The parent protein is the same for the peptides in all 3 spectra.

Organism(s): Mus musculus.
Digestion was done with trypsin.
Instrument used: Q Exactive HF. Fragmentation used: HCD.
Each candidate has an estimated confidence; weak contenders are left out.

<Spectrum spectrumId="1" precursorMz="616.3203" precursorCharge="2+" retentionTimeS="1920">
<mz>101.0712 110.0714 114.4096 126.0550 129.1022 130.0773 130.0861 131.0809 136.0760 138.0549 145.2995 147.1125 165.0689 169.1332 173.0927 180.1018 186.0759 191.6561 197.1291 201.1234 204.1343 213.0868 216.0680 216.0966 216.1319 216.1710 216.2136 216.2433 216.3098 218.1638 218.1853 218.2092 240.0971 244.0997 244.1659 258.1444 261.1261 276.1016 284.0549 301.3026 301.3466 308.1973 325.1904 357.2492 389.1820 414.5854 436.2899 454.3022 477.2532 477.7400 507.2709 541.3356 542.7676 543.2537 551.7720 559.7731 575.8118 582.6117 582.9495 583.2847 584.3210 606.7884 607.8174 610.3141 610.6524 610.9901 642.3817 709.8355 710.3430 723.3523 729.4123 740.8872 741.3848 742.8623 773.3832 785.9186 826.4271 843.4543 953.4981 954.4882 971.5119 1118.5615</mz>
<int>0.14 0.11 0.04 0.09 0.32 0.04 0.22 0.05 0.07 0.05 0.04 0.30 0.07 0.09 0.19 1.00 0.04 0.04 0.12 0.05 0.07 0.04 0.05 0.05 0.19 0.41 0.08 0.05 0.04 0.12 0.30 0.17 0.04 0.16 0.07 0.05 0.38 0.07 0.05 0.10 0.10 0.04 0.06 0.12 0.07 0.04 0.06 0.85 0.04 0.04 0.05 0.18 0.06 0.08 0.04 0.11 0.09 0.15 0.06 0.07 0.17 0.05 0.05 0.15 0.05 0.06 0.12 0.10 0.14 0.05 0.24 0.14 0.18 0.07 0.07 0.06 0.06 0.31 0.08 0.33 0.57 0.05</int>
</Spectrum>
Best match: LM[Oxidation]QNSTSPPLK, probability 0.99
Fragment matches: y4+ at 454.3022; y9+ at 971.5119; b2+ at 261.1261; y9-NH3+ at 954.4882; y1-H2O+ at 129.1022; y8+ at 843.4543; y1+ at 147.1125; y7+ at 729.4123; y1-NH3+ at 130.0861; y5+ at 541.3356; precursor-CH4SO++ at 584.3210; imm Q at 101.0712; y6+ at 642.3817; y3+ at 357.2492; b2-CH4SO+ at 197.1291; y10++ at 559.7731; y9-H2O+ at 953.4981; b3+ at 389.1820; y4-H2O+ at 436.2899; y8-NH3+ at 826.4271; internal PPL at 308.1973; y9-H2O++ at 477.2532

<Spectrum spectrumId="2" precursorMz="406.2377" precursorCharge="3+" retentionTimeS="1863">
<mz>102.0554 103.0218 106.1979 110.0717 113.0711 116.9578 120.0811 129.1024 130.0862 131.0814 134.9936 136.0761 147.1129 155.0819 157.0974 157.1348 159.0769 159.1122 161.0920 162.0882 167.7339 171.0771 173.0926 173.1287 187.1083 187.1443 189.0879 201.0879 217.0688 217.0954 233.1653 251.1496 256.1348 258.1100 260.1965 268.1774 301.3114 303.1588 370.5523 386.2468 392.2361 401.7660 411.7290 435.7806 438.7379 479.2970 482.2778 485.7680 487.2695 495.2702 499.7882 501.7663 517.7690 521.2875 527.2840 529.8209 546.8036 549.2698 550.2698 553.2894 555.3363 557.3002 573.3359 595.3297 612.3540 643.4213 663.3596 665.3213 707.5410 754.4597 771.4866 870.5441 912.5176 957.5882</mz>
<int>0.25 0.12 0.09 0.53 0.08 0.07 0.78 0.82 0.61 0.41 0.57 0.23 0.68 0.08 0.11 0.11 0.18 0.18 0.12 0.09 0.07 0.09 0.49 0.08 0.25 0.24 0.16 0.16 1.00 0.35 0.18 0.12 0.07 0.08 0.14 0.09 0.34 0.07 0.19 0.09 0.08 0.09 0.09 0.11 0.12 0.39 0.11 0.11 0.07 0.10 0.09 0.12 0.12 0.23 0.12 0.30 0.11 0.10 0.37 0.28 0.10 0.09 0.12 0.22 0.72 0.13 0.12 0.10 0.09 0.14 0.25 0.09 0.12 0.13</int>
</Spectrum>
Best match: ASTSVQNRLLK, probability 0.99
Fragment matches: y1-H2O+ at 129.1024; y1+ at 147.1129; y1-NH3+ at 130.0862; a2+ at 131.0814; y8++ at 479.2970; y9++ at 529.8209; y6+ at 771.4866; y3++ at 187.1443; b2+ at 159.0769; y6-NH3+ at 754.4597; y2+ at 260.1965; y8+ at 957.5882; y5+ at 643.4213; y10++ at 573.3359; b10-NH3++ at 527.2840; y7++ at 435.7806; y6++ at 386.2468

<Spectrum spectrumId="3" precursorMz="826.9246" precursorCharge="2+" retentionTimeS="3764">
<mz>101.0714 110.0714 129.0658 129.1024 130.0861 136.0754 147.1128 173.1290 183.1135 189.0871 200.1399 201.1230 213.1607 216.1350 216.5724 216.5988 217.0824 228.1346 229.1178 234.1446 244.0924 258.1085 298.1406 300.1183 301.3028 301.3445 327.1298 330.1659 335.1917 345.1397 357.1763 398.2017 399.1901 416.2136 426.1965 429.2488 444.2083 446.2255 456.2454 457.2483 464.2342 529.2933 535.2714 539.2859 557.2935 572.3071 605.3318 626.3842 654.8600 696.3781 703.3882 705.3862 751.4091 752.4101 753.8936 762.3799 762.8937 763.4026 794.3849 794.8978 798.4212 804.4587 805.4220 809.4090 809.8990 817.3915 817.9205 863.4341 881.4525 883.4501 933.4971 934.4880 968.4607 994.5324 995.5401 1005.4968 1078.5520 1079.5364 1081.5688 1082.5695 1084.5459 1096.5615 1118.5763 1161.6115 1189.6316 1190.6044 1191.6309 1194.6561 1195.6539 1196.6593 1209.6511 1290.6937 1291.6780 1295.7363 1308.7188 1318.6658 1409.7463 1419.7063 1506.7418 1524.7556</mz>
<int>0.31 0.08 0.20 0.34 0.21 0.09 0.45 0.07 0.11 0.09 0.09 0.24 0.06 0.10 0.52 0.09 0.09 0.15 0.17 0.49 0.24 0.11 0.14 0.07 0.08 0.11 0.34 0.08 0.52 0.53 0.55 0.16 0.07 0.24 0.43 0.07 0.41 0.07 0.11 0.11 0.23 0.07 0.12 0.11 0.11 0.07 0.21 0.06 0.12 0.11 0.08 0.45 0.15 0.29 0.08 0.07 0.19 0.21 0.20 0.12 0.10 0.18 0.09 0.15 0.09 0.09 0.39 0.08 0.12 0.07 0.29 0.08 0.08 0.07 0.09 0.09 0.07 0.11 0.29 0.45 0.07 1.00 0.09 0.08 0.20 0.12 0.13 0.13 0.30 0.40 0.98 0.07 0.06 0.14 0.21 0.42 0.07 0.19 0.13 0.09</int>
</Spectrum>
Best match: GADTVIYERLAETSK, probability 0.99
Fragment matches: y9+ at 1096.5615; y10+ at 1209.6511; b4+ at 345.1397; y3+ at 335.1917; y2+ at 234.1446; y1+ at 147.1128; y12++ at 705.3862; b5-H2O+ at 426.1965; b12+ at 1318.6658; b5+ at 444.2083; precursor-H2O++ at 817.9205; y1-H2O+ at 129.1024; b4-H2O+ at 327.1298; a2+ at 101.0714; y8+ at 933.4971; a5+ at 416.2136; internal TV at 201.1230; b3+ at 244.0924; y4+ at 464.2342; y1-NH3+ at 130.0861; y11+ at 1308.7188; y10++ at 605.3318; b2+ at 129.0658; b11+ at 1189.6316; y13++ at 762.8937; b13+ at 1419.7063; y7+ at 804.4587; y10-H2O+ at 1191.6309; b14+ at 1506.7418; y5+ at 535.2714; y11++ at 654.8600; b6+ at 557.2935; internal TV-H2O at 183.1135; b6-H2O+ at 539.2859; y12-H2O++ at 696.3781; y9-NH3+ at 1079.5364; y2-H2O+ at 216.1350; y14++ at 798.4212; b9+ at 1005.4968; imm Y at 136.0754; internal DT at 217.0824; b10+ at 1118.5763; internal TS at 189.0871; y13-H2O++ at 753.8936; y9-H2O+ at 1078.5520; a6+ at 529.2933; y11-H2O+ at 1290.6937; internal TV-CO at 173.1290; y12+ at 1409.7463; y4-H2O+ at 446.2255; y11-NH3+ at 1291.6780; internal VI at 213.1607

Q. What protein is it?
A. Phospholipid-transporting ATPase IA (Atp8a1, P70704).

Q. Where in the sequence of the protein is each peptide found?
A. LMQNSTSPPLK (276-286), GADTVIYERLAETSK (573-587), ASTSVQNRLLK (629-639).

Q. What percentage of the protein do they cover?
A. Coverage by residue: 37 of 1164 (3%).